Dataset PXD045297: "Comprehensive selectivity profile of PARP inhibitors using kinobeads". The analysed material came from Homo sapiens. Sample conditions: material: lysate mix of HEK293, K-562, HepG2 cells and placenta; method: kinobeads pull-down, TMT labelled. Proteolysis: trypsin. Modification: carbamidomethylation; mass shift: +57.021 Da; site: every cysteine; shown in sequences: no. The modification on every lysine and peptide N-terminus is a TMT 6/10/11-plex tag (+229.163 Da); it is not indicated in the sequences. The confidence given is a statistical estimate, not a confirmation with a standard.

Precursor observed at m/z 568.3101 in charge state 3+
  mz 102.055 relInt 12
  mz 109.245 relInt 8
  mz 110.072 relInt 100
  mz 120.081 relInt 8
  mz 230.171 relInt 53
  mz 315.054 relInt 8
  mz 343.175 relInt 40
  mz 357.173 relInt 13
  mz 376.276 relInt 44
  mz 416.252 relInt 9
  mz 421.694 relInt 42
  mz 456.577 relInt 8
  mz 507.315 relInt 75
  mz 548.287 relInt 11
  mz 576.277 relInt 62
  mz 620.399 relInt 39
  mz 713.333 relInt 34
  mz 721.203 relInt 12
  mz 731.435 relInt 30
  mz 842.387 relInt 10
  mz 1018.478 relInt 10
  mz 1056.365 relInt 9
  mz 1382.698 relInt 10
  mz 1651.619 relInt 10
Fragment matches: 376.276 is y_1 +K, 507.315 is y_2 +M, 620.399 is y_3 +I, 416.252 is b_1 +W, 576.277 is b_2 +C, 713.333 is b_3 +H, 357.173 is b_3^2, 842.387 is b_4 +E, 421.694 is b_4^2, 731.435 is y_4-NH3, 548.287 is a_2, 102.055 is imm(E), 110.072 is imm(H), 230.171 is cleaved tag
Peptide: WCHEIQIMK
Est. probability: 0.99
PTMs: only the fixed ones; Calculated mass: 1701.9100 Da; Mass error: -0.9 ppm; Explained intensity: 82%; Backbone bonds with an ion: 7 of 8